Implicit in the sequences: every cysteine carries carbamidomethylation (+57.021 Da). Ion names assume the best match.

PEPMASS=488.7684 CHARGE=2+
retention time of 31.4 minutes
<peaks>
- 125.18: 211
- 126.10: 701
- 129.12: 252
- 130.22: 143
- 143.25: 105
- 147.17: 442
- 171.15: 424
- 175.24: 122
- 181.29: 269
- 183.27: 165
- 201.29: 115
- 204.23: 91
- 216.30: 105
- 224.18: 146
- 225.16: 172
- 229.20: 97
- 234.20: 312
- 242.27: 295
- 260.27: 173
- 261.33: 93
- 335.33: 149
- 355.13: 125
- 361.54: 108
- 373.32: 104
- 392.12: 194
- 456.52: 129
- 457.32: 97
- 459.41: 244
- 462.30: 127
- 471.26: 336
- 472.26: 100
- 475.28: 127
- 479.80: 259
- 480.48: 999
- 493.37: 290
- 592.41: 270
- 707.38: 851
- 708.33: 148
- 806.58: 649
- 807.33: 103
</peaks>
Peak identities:
m/z 147.17: y1+
m/z 234.20: y2+
m/z 335.33: y3+
m/z 392.12: y4+
m/z 493.37: y5+
m/z 592.41: y6+
m/z 707.38: y7+
m/z 806.58: y8+
m/z 171.15: b1+
m/z 129.12: y1-H2O+
m/z 475.28: y5-H2O+
m/z 143.25: a1+
m/z 242.27: a2+
m/z 479.80: p-H2O++
m/z 708.33: y7+ 13C
Top candidate: [Acetyl]-KVDVTGTSK
Certainty: 90%
Also possible: none close
Calculated monoisotopic mass: 975.5237 Da
Precursor error: -1.5 ppm
Matched intensity: 48%
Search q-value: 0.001
Observed mass: 975.522 Da
Order not shown by the fragments: none

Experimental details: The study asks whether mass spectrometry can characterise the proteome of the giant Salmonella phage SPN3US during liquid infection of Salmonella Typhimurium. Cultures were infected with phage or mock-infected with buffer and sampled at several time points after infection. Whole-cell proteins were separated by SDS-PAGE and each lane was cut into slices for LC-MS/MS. The sample: organism: Salmonella enterica serovar Typhimurium; material: cells; medium: M9CA medium with glucose. Digested with trypsin. The peptides were measured on Orbitrap Fusion Lumos. Fragments were measured at unit resolution, so match them within 0.5 m/z.